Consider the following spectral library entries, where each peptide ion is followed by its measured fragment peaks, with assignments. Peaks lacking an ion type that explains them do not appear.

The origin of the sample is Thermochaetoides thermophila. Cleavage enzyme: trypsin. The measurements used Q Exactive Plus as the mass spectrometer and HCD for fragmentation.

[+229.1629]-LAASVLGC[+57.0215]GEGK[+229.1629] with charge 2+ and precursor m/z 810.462
230.169 : 89 tag ion, 315.258 : 31 a1, 343.253 : 53 b1, 376.275 : 23 y1, 386.295 : 9 a2, 414.290 : 48 b2,
433.296 : 53 y2, 457.333 : 5 a3, 485.327 : 47 b3, 554.348 : 8 b4-H2O, 562.336 : 7 y3, 572.359 : 57 b4,
619.359 : 29 y4, 643.431 : 18 a5, 653.418 : 14 b5-H2O, 671.427 : 64 b5, 779.391 : 23 y5, 784.512 : 49 b6,
801.457 : 22 prec-H2O^2, 836.411 : 100 y6, 841.532 : 17 b7, 949.495 : 90 y7, 1001.562 : 12 b8, 1048.566 : 27 y8,
1058.581 : 7 b9, 1135.594 : 52 y9, 1159.623 : 10 a10, 1187.626 : 27 b10, 1206.629 : 48 y10, 1277.669 : 64 y11
Conf.: 0.99